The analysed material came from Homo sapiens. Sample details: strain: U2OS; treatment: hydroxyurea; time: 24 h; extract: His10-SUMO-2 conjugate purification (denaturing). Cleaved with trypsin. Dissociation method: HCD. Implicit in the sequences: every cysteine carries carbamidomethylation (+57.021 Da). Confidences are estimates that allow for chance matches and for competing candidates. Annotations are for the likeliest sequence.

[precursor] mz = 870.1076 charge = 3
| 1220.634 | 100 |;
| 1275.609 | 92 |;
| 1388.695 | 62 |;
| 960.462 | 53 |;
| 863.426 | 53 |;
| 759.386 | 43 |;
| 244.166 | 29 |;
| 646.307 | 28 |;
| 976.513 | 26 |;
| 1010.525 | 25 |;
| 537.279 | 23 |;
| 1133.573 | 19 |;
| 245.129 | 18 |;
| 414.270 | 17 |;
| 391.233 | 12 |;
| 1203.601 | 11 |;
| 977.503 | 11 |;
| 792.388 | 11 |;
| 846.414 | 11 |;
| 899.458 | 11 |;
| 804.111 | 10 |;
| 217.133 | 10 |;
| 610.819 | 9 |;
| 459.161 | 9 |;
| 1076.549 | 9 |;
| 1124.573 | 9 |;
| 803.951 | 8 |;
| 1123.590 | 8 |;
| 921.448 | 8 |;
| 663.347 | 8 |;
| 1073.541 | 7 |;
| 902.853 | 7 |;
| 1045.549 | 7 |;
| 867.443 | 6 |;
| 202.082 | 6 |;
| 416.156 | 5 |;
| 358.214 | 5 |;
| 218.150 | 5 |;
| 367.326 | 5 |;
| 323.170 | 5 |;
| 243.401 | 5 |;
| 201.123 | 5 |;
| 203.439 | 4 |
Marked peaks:
mz,ion
244.17,y(2)
391.23,y(3)
663.35,y(6)
792.39,y(7)
863.43,y(8)
976.51,y(9)
1123.59,y(10)
1220.63,y(11)
610.82,y(11)²⁺
646.31,b(6)
759.39,b(7)
846.41,b(8)
960.46,b(9)
1073.54,b(10)
537.28,b(10)²⁺
1275.61,b(12)
1388.70,b(13)
323.17,y(6)-H2O²⁺
1203.60,y(11)-NH3
1045.55,a(10)
201.12,int LS
202.08,int SN
217.13,int PF-CO
245.13,int PF
358.21,int LPF
Candidate peptides:
1) (+43.01)-FRGNGALSNISDLPFLAENSAFPK (prob. 99%)
Mass error: -2.8 ppm; Explained intensity: 79%; Protein's organism: Homo sapiens; Measured neutral mass: 2607.301 Da; Order not fixed by the main ion series: F1-A6, S11-D12, N19-A21, P23-K24